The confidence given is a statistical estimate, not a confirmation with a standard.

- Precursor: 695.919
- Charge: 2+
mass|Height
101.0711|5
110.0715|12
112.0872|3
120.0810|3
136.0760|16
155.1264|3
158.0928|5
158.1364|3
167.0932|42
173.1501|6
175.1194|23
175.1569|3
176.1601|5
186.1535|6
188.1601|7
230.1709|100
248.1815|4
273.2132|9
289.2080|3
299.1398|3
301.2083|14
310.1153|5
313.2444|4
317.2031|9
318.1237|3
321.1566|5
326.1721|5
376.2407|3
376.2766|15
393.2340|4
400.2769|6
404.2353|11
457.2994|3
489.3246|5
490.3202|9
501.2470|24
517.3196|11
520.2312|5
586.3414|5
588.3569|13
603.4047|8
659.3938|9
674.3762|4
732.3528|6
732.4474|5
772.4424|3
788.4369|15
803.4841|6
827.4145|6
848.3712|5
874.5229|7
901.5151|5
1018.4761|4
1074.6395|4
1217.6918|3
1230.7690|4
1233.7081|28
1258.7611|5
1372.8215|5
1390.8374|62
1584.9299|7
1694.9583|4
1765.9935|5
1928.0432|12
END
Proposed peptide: (+229.16)-SSLAAELNK(+229.16) [0.99]
Chemical formula: C55[13C]8H109N13[15N]2O19; Calculated mass: 1389.8233 Da; Intensity explained: 47%; Bond coverage: 8 of 8; Protein match: Cyclin-dependent kinase 13 (CDK13, Q14004); Organism: Homo sapiens; Precursor neutral mass: 1389.823 Da
Peak assignments:
| m/z | ion |
|---|---|
| 376.2766 | y1 |
| 490.3202 | y2 |
| 603.4047 | y3 |
| 732.4474 | y4 |
| 803.4841 | y5 |
| 874.5229 | y6 |
| 1074.6395 | y8 |
| 317.2031 | b1 |
| 404.2353 | b2 |
| 517.3196 | b3 |
| 588.3569 | b4 |
| 659.3938 | b5 |
| 788.4369 | b6 |
| 901.5151 | b7 |
| 289.2080 | a1 |
| 376.2407 | a2 |
| 489.3246 | a3 |
| 1390.8374 | prec |
| 230.1709 | tag ion |

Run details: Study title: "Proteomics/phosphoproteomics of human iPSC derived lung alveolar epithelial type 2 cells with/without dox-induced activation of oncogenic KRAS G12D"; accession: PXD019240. Sample organism: Homo sapiens. The proteins were cleaved with trypsin. The instrument in this experiment was Q Exactive HF-X. Fragment m/z values are singly charged equivalents where a charge could be assigned, and as recorded otherwise.